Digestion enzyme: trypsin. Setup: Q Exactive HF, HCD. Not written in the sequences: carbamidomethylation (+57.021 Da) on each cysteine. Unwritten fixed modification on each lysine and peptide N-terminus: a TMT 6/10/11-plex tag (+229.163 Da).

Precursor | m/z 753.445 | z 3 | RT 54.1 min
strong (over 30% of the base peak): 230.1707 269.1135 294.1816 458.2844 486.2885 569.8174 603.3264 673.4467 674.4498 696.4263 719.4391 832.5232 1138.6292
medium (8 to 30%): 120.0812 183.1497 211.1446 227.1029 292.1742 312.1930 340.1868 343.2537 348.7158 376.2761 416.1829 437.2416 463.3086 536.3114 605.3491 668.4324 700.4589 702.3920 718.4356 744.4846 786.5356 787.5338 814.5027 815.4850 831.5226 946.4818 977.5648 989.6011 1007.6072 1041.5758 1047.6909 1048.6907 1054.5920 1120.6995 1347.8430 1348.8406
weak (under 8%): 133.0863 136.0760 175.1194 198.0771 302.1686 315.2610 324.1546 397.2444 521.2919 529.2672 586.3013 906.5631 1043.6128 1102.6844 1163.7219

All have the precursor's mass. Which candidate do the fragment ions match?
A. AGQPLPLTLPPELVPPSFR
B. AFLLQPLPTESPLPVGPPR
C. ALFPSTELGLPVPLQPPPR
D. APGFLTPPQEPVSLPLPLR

Option A, AGQPLPLTLPPELVPPSFR.

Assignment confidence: 0.99
What each peak is:
696.4263 b5
1138.6292 y10
294.1816 int. VPP
569.8174 y10²⁺
603.3264 y5
486.2885 b3
230.1707 tag ion
1041.5758 y9
120.0812 imm. F
989.6011 b8-H2O
1007.6072 b8
1120.6995 b9
312.1930 int. PLT
340.1868 int. PEL
668.4324 a5
536.3114 int. PPELV
815.4850 y7
437.2416 int. LPPE
702.3920 y6
324.1546 int. PPE
906.5631 b7
521.2919 y9²⁺
1102.6844 b9-H2O
586.3013 y5-NH3
175.1194 y1
302.1686 y5²⁺
Further peaks fit a co-eluting peptide: LDFLIPLSK [z=2] - y1 376.2761, b2 458.2844, y2 463.3086, b3 605.3491, y4 673.4467, b4 718.4356, y5 786.5356, b5 831.5226